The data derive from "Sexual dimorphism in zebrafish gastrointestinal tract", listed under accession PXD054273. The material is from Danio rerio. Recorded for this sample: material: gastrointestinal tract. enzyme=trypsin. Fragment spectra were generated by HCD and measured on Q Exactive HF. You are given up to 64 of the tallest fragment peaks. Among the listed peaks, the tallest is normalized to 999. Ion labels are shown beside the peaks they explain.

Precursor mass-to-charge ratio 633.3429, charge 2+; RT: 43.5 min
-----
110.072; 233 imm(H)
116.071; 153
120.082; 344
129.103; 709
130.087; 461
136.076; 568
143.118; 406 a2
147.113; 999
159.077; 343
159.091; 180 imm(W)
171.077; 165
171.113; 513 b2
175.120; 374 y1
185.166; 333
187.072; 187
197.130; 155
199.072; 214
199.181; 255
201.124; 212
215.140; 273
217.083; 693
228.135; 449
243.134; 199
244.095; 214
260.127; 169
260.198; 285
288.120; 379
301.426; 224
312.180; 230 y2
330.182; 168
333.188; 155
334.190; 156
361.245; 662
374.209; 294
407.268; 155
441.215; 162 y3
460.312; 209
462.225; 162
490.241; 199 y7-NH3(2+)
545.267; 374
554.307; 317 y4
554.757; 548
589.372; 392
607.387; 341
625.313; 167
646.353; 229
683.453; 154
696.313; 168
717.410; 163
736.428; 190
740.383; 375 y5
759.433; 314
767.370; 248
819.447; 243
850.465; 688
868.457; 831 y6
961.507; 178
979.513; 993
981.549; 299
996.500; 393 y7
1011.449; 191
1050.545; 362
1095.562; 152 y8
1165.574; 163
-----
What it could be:
1. AVVQQWLEHR (prob. 99%)
Mods: none
Chemical formula: C57H88N18O15
Calculated monoisotopic mass: 1264.6677 Da
Error: +2.8 ppm
Share of listed intensity explained: 21%
Source protein: Eukaryotic translation elongation factor 1 epsilon-1 (eef1e1, F1QVE4)
Protein positions: 68-77
Stretches of unproven order: A1-V2